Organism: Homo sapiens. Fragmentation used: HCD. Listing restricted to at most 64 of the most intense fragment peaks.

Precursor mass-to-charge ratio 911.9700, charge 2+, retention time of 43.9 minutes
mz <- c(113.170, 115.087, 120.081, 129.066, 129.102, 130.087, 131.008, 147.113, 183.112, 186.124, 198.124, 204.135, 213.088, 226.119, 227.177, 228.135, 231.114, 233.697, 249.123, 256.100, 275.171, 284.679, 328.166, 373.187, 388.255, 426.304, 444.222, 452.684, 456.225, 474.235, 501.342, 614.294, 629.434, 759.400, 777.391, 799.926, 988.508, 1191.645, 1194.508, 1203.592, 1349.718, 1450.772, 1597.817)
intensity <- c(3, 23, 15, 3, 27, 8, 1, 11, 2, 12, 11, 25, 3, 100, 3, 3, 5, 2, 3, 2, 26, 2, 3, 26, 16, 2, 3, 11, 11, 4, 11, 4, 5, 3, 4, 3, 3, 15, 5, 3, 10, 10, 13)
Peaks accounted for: imm F 120.081 | internal AG 129.066 | y1-H2O+ 129.102 | y1-NH3+ 130.087 | y1+ 147.113 | y2-H2O+ 186.124 | a2+ 198.124 | y2+ 204.135 | b2+ 226.119 | internal LL 227.177 | internal FT-H2O 231.114 | internal FT 249.123 | y3+ 275.171 | b3+ 373.187 | y4+ 388.255 | b4-H2O+ 456.225 | b4+ 474.235 | y5+ 501.342 | b6-H2O+ 614.294 | y6+ 629.434 | y11+ 1191.645 | b11+ 1194.508 | y13+ 1349.718 | y14+ 1450.772 | y15+ 1597.817
First choice: PQFTSAGENFDKLLAGK (confidence 99%)
PTMs: none; Backbone bonds with an ion: 10 of 16; Taxon: Homo sapiens; Measured neutral mass: 1821.925 Da